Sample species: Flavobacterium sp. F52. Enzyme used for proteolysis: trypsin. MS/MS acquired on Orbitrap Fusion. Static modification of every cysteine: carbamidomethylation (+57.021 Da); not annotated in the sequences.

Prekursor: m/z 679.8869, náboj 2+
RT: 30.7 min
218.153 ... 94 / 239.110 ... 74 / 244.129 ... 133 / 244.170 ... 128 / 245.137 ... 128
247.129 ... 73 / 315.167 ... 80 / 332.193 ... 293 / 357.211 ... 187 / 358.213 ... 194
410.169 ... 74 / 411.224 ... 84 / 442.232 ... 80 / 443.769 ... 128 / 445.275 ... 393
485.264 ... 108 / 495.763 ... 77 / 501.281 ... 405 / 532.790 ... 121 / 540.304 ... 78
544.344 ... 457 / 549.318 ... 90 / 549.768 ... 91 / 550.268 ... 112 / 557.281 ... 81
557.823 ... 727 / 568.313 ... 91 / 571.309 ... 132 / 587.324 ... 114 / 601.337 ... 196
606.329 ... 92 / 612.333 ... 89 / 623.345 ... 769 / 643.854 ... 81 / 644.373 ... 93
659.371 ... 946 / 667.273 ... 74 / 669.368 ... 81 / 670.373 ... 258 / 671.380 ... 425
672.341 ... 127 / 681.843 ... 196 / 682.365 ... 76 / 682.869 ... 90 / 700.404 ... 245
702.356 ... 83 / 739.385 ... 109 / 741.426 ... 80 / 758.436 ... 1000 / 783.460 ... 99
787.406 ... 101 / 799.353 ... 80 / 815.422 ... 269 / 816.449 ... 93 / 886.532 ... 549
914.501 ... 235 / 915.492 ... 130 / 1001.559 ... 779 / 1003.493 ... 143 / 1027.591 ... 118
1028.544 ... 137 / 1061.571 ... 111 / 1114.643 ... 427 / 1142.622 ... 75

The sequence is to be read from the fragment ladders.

The precursor at m/z 679.8869 with charge 2+ has a neutral mass of 1357.759 Da.

y series | from C-terminus | start H2O + H+ (19.018):
y2 218.153: +199.135 = a mass that would fit A + K
y3 332.193: +114.040 = N
y4 445.275: +113.082 = L/I
y5 544.344: +99.069 = V
y6 659.371: +115.027 = D
y7 758.436: +99.065 = V
y8 886.532: +128.096 = K
y9 1001.559: +115.027 = D
y10 1114.643: +113.084 = L/I
Last y -> MH+ (whole peptide): 244.12 = a mass that would fit F + P, or L/I + M

b series, N-terminal residue first, counted from a proton (1.007):
b2 245.137: +244.130 = a mass that would fit F + P, or L/I + M
b3 358.213: +113.076 = L/I
b5 601.337: +243.124 = a mass that would fit D + K, or R + S
b6 700.404: +99.067 = V
b7 815.422: +115.018 = D
b8 914.501: +99.079 = V
b9 1027.591: +113.090 = L/I
From the last b ion to the whole peptide (MH+, less water): 313.16 = a gap that this step does not resolve

Together the steps give [gap 244.130]LDKVDVLN[gap 199.135], with each open stretch written as its mass. Read L as L or I.

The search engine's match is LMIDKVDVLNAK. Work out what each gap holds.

LM accounts for the 244.130 gap (calc. 244.125).
AK accounts for the 199.135 gap (calc. 199.132).
The whole peptide comes to 1357.764 Da, against 1357.759 measured.

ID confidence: very high, 99%
Identified fragments:
* 218.153 = y2
* 244.129 = int DK
* 245.137 = b2
* 315.167 = y3-17
* 332.193 = y3
* 357.211 = int IDK
* 358.213 = b3
* 443.769 = y8^2+
* 445.275 = y4
* 501.281 = y9^2+
* 544.344 = y5
* 549.318 = y10-17^2+
* 557.823 = y10^2+
* 571.309 = b10^2+
* 601.337 = b5
* 623.345 = y11^2+
* 659.371 = y6
* 671.380 = prec-17^2+
* 700.404 = b6
* 741.426 = y7-17
* 758.436 = y7
* 815.422 = b7
* 886.532 = y8
* 914.501 = b8
* 1001.559 = y9
* 1027.591 = b9
* 1114.643 = y10